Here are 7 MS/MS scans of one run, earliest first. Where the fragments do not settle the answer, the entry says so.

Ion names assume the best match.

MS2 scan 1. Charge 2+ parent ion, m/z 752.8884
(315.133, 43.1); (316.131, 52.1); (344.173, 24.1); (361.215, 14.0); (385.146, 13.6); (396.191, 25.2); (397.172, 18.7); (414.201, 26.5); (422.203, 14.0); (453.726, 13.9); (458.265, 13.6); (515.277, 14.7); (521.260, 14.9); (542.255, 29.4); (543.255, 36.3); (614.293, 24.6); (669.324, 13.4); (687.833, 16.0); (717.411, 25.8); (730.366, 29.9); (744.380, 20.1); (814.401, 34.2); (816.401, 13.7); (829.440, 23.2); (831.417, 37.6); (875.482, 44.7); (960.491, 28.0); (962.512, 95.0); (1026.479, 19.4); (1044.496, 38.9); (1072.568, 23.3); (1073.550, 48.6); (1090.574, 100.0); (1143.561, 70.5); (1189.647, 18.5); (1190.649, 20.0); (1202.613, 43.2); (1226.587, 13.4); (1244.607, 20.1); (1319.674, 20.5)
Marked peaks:
962.512,y8
1090.574,y9
1189.647,y10
315.133,b3
414.201,b4
542.255,b5
1244.607,b11
1072.568,y9-H2O
1073.550,y9-NH3
396.191,b4-H2O
397.172,b4-NH3
1226.587,b11-H2O
614.293,b11-NH3^2+
543.255,b5 isotope
1190.649,y10 isotope
Top candidate: ANEVQKRSSDEIK with an M+1 precursor [toss-up]

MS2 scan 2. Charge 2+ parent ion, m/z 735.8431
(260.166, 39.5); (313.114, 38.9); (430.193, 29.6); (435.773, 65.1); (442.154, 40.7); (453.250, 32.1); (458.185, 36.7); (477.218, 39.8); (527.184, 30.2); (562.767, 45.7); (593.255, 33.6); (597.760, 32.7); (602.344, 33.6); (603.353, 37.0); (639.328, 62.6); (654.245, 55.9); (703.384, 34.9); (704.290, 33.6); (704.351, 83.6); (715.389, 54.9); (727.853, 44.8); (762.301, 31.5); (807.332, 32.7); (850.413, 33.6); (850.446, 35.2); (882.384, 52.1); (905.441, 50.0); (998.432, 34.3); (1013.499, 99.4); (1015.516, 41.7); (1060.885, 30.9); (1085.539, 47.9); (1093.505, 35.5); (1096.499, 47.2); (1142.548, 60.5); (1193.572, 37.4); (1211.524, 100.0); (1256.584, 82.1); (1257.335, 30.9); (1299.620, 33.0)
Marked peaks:
602.344,y5
1013.499,y8
1256.584,y11
458.185,b5
1096.499,b10
1211.524,b11
562.767,y10-NH3^2+
704.290,b7-CH4SO
597.760,b11-NH3^2+
430.193,a5
Top candidate: DVDGAYM[+15.9949]TKVDLQ [near certain]

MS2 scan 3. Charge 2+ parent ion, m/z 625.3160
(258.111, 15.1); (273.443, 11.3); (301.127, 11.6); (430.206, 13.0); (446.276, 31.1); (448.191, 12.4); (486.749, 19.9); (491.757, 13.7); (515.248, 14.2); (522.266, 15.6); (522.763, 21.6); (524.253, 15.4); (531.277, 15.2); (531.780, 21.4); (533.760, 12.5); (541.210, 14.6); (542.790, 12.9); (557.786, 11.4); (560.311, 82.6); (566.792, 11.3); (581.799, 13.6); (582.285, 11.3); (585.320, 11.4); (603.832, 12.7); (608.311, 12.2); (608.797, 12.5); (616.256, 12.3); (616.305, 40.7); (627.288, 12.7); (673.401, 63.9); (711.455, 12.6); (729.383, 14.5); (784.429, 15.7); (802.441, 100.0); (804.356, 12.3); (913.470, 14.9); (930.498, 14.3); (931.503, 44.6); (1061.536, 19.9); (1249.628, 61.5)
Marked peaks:
446.276,y4
560.311,y5
673.401,y6
802.441,y7
930.498,y8
1061.536,y9
531.277,y9^2+
581.799,y10^2+
448.191,b4
804.356,b7
524.253,b9^2+
784.429,y7-H2O
913.470,y8-NH3
522.266,y9-H2O^2+
522.763,y9-NH3^2+
515.248,b9-H2O^2+
616.305,parent-H2O^2+
1249.628,parent
258.111,int QE
Top candidate: STMQELNSRLA [near certain]

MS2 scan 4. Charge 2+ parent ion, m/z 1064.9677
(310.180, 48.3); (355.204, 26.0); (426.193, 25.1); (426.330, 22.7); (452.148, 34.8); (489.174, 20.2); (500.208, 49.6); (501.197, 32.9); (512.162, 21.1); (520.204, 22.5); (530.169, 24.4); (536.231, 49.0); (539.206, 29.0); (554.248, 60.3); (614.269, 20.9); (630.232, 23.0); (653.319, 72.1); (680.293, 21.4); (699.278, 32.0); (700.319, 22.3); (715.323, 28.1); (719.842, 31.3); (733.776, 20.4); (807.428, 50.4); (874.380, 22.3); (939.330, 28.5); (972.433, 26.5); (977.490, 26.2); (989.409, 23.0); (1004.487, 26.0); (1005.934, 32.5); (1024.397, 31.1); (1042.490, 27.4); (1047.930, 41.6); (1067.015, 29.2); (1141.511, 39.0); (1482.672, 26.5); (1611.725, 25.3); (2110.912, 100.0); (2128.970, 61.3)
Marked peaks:
310.180,y2
554.248,y4
653.319,y5
1141.511,y9
1482.672,y12
1611.725,y13
874.380,b8
536.231,y4-H2O
1005.934,y17-NH3^2+
500.208,b5-H2O
501.197,b5-NH3
630.232,b6-NH3
489.174,int NNMQ[+0.9840]
Top candidate: TSQNSELNNMQ[+0.9840]DLVEDYK [likely]; alternatively TSQNSELNN[+0.9840]MQDLVEDYK [long shot]
The doubt is over which residue is modified.

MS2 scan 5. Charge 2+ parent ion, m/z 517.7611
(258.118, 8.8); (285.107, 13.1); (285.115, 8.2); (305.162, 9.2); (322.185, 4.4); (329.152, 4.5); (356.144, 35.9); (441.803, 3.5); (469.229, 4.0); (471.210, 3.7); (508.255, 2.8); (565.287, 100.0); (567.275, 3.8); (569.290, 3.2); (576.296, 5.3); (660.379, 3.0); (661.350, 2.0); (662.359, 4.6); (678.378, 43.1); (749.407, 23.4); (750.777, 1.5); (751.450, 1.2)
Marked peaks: nothing assigned
Top candidate: unidentified

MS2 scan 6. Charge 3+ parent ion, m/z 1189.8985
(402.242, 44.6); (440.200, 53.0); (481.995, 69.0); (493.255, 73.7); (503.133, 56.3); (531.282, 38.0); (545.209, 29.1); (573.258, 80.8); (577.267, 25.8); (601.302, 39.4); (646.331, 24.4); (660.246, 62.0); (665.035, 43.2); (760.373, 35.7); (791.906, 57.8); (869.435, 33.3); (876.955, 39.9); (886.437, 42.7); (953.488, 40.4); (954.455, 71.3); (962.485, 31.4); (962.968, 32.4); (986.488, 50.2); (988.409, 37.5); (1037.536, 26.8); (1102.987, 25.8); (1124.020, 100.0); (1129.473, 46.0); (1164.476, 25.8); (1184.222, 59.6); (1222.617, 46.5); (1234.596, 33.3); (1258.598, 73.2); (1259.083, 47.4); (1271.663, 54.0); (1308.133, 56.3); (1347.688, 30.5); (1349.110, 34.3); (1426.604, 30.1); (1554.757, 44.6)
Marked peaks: nothing assigned
Top candidate: no reliable match

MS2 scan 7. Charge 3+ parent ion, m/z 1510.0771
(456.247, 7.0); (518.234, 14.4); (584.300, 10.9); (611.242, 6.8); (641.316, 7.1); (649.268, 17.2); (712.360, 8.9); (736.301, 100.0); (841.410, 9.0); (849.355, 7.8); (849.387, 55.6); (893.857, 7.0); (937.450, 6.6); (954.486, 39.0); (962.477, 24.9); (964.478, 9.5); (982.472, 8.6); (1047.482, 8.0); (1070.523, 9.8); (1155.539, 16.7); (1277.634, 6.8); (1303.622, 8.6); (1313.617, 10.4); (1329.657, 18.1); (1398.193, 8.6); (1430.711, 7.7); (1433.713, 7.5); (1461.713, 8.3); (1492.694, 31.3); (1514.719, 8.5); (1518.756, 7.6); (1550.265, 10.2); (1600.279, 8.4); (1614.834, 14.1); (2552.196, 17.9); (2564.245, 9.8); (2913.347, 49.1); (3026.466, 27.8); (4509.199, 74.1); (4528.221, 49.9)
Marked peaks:
518.234,y4
649.268,y5
736.301,y6
849.387,y7
962.477,y8
1492.694,y13
1047.482,y18^2+
2913.347,y25
3026.466,y26
456.247,b4
584.300,b5
712.360,b6
841.410,b7
954.486,b8
1329.657,b11
1430.711,b12
1614.834,b14
937.450,b8-NH3
Top candidate: LDNLQQEIDFLTALYQAELSQMQTQISETNVILSMDNNR with an M+1 precursor [toss-up]; alternatively LDNLQQEIDFLTALYQAELSQMQTQ[+0.9840]ISETNVILSMDNNR [long shot]; alternatively LDNLQQEIDFLTALYQAELSQMQ[+0.9840]TQISETNVILSMDNNR [long shot]; alternatively LDNLQQEIDFLTALYQAELSQMQTQISETN[+0.9840]VILSMDNNR [long shot]

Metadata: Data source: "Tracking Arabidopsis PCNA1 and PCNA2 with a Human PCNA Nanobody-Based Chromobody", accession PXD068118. Material from Arabidopsis thaliana was analysed. Conditions of this sample: material: flower buds; treatment: pull-down with RFP-Trap; extract: formaldehyde cross-linked RFP-Trap immunoprecipitate. The protease here was trypsin. Data were collected on timsTOF Pro 2.